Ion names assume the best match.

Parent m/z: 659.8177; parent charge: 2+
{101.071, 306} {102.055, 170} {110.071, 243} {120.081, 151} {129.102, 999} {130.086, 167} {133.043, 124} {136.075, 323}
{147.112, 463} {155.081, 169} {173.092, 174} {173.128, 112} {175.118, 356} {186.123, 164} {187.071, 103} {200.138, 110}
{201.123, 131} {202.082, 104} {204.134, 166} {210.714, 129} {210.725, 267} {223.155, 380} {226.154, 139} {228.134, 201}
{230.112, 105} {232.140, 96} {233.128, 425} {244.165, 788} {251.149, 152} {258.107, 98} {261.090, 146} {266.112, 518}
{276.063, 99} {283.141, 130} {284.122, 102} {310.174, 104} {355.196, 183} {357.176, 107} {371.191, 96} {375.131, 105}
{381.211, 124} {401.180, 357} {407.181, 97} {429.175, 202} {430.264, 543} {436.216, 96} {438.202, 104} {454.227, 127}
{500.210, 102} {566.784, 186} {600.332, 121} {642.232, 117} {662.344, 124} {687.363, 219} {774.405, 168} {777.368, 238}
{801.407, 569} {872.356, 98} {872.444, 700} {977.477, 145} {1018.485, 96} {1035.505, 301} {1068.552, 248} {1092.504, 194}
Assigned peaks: 129.10 y1-H2O, 244.17 y2, 872.44 y8, 801.41 y7, 266.11 b3-H2O, 147.11 y1, 136.08 immonium Y, 1035.51 y9, 687.36 y6, 429.18 b4-H2O, 566.78 y10(2+), 355.20 y3-H2O, 102.06 a1, 130.09 y1-NH3, 226.15 y2-H2O, 454.23 int NLEP, 600.33 y5, 357.18 int NLE, 187.07 b2, 500.21 b5-H2O, 284.12 b3, 1018.49 y9-NH3
Potential peptides:
- EGPYANSNLEPK, 0.99
Mods: none
Molecular formula: C57H87N15O21
Calculated monoisotopic mass: 1317.6201 Da
Matched intensity: 47%
Backbone bonds with an ion: 8 of 11
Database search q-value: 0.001
Stretches of unproven order: E1-G2, N8-E10

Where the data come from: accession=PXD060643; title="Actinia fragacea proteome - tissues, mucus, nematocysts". Sample origin: Actinia fragacea. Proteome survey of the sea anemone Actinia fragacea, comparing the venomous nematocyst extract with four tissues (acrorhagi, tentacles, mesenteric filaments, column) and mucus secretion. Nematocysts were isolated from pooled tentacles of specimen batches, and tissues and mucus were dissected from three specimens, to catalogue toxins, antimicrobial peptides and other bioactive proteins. Recorded for this sample: material: nematocysts; extract: SDT buffer protein extract, trypsin digest. Proteolysis was carried out with trypsin. Mass spectrometer used: Q Exactive HF.